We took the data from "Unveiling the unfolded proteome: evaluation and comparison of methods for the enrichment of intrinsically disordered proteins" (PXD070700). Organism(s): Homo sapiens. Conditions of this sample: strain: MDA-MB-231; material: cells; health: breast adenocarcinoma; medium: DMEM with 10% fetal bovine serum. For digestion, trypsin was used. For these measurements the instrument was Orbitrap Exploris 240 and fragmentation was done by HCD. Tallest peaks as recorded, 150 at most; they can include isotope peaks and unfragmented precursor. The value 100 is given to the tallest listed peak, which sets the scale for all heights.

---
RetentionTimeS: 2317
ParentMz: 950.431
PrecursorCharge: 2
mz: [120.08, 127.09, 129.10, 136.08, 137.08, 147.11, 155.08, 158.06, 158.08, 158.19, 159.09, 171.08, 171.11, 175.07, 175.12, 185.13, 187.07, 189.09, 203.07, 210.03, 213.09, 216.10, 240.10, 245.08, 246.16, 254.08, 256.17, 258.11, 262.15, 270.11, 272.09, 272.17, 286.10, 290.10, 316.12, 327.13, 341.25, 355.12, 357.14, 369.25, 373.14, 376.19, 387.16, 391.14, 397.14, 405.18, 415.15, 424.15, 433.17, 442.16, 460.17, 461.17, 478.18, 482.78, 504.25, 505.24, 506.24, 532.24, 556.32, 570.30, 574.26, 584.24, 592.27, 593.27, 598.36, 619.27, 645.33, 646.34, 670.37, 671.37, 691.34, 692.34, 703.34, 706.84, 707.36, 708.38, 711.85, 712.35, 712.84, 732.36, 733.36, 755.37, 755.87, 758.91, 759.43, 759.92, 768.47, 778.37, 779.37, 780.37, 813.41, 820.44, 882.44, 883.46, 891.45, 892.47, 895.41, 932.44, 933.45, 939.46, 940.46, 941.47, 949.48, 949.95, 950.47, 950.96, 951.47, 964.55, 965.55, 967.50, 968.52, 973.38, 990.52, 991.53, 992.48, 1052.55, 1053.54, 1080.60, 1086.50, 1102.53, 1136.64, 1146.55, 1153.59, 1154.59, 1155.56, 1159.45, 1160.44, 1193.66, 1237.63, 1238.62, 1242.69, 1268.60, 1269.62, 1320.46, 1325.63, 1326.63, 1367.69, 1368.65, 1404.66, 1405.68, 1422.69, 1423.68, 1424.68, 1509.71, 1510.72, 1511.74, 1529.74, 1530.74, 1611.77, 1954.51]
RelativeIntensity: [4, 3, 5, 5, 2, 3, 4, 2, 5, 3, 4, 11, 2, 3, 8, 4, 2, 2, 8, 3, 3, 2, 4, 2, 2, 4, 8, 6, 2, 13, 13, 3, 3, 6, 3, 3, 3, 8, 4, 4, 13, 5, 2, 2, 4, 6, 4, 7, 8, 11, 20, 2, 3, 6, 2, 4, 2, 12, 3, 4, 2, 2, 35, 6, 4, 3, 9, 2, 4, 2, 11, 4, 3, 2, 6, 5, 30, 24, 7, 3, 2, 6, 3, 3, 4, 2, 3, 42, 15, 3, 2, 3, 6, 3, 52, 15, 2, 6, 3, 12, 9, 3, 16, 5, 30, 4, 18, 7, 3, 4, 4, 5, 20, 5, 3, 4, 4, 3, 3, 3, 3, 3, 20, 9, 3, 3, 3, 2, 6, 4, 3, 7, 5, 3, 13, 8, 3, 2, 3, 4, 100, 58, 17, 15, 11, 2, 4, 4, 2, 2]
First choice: DSSTSPGDYVLSVSENSR
Reliability: 99%
Mods: none
Chemical formula: C77H122N22O34
Calculated monoisotopic mass: 1898.8494 Da
Matched intensity: 61%
Cleavages seen: 16 of 17
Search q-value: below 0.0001
Neutral mass: 1898.847 Da
Order not shown by the fragments: D1-S2
Peak labels:
1422.69: y(13)
1423.68: y(13) 13C
891.45: y(8)
778.37: y(7)
592.27: y(5)
711.85: y(13)²⁺
712.35: y(13)²⁺ 13C
460.17: b(5)-H2O
990.52: y(9)
1153.59: y(10)
1424.68: y(13) 13C2
779.37: y(7) 13C
1509.71: y(14)
1325.63: y(12)
373.14: b(4)-H2O
270.11: int PGD
272.09: b(3)-H2O
532.24: int PGDYV
1510.72: y(14) 13C
691.34: y(6)
171.08: int ST-H2O
1154.59: y(10) 13C
175.12: y(1)
1326.63: y(12) 13C
433.17: int PGDY
203.07: b(2)
1268.60: y(11)
712.84: y(13)²⁺ 13C2
593.27: y(5) 13C
755.37: y(14)²⁺
290.10: b(3)
991.53: y(9) 13C
136.08: Y immonium
1269.62: y(11) 13C
376.19: y(3)
357.14: int SPGD
1405.68: y(13)-NH3
692.34: y(6) 13C
505.24: y(4)
155.08: int PG
127.09: int PG-CO
478.18: b(5)
755.87: y(14)²⁺ 13C
175.07: a(2)
1404.66: y(13)-H2O
703.34: y(13)-NH3²⁺
780.37: y(7) 13C2
262.15: y(2)
189.09: int ST
574.26: y(5)-H2O
506.24: y(4) 13C
461.17: b(5)-H2O 13C
391.14: b(4)